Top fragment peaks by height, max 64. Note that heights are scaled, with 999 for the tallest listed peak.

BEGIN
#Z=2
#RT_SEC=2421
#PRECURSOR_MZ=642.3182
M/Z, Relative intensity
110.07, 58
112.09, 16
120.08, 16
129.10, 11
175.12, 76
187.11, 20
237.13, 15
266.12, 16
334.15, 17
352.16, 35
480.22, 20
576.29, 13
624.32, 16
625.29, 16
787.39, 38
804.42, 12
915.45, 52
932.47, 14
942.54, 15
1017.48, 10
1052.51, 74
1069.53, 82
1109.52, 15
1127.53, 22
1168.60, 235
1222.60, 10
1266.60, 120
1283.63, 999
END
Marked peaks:
Imm-H 110.07
Imm-R-NH3 112.09
Imm-F 120.08
y1 175.12
a2 187.11
b3-H2O 334.15
b3 352.16
b4 480.22
y8-NH3 2+ 576.29
y4-NH3 624.32
y5-NH3 787.39
y5 804.42
y6-NH3 915.45
y6 932.47
y7-NH3 1052.51
y7 1069.53
b8 1109.52
y8 1168.60
p 1283.63
Likeliest peptide: DVHQYFYRR
Reliability: 99%
Other contenders: n/a
Mods: none | Chemical formula: C59H82N18O15 | Theoretical neutral mass: 1282.6207 Da | Mass error: +0.9 ppm | Matched intensity: 89% | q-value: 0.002 | Protein: Deubiquitinating protein VCPIP1 (VCPIP1, Q96JH7)

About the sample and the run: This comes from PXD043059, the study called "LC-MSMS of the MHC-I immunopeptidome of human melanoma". Taxonomy: Homo sapiens. Prep note: protease digestion skipped. Instrument = orbitrap.